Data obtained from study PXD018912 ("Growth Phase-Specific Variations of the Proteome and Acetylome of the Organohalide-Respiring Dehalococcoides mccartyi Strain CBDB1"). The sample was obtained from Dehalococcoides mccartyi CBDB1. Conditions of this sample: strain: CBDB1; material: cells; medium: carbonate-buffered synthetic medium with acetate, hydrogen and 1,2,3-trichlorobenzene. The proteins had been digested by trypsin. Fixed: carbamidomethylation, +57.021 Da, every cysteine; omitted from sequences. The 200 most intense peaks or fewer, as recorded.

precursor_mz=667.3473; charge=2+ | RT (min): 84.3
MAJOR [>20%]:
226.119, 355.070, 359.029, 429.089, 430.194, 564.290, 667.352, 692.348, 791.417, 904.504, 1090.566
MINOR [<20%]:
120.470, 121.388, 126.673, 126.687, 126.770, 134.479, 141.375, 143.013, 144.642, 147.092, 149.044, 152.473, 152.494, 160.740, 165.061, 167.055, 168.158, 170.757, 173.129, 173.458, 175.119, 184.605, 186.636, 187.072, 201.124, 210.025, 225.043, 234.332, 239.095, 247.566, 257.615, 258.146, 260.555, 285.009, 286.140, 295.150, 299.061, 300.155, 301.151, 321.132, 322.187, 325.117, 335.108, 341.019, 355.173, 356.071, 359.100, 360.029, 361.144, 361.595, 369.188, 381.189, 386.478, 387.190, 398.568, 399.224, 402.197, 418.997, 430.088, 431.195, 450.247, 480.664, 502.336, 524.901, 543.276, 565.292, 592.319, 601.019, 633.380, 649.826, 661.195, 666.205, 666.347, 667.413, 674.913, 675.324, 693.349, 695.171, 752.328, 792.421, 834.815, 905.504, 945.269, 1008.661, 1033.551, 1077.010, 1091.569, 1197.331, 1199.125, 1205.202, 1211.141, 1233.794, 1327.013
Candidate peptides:
1. [Carbamyl]-TVGELVQNQFR | fairly confident, 90%
Modified residues: carbamylation on the N-terminus
Monoisotopic mass: 1332.6786 Da
Precursor mass error: +1.1 ppm
Intensity explained: 47%
Backbone bonds with an ion: 9 of 10
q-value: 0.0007
From protein: DNA-directed RNA polymerase subunit beta (rpoB, Q3ZX01)
Organism: Dehalococcoides mccartyi
Annotated peaks:
y1+ 175.119
b2-H2O+ 226.119
internal VGE 286.140
internal GEL 300.155
b3+ 301.151
y2+ 322.187
internal VGEL 399.224
a4+ 402.197
b4+ 430.194
b4+ M+1 431.195
y3+ 450.247
b5+ 543.276
y4+ 564.290
y4+ M+1 565.292
precursor++ 667.352
y5-NH3+ 675.324
y5+ 692.348
y5+ M+1 693.349
y6+ 791.417
y6+ M+1 792.421
y7+ 904.504
y7+ M+1 905.504
y8+ 1033.551
y9+ 1090.566
y9+ M+1 1091.569